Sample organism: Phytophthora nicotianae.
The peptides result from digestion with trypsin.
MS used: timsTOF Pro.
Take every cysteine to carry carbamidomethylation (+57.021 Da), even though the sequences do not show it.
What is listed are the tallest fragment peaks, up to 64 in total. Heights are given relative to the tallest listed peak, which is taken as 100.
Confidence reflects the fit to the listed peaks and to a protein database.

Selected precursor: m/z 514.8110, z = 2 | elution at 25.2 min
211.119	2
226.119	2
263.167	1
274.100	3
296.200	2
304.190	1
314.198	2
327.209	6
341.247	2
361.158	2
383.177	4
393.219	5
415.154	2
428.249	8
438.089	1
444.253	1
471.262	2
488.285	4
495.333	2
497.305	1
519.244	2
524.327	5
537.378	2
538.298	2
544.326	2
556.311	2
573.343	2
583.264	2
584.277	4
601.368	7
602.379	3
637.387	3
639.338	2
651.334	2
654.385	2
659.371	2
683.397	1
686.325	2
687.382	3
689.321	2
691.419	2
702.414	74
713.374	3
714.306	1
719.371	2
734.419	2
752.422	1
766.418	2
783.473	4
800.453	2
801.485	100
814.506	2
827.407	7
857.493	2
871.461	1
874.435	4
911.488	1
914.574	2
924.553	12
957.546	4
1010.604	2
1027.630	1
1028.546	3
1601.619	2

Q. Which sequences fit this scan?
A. NLVTLNLNK
Posterior probability: 99%

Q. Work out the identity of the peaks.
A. 327.209 = b3, 428.249 = b4, 471.262 = y4-NH3, 488.285 = y4, 601.368 = y5, 702.414 = y6, 783.473 = y7-H2O, 801.485 = y7, 914.574 = y8

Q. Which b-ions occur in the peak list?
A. b3 and b4.

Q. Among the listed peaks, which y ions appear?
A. y4, y5, y6, y7 and y8.

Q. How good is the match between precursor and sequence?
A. Referenced to the computed m/z of 514.8086, the error is +4.7 ppm.

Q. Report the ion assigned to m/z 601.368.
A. The ion y5 accounts for m/z 601.368: the last 5 residues (LNLNK), charge 1+.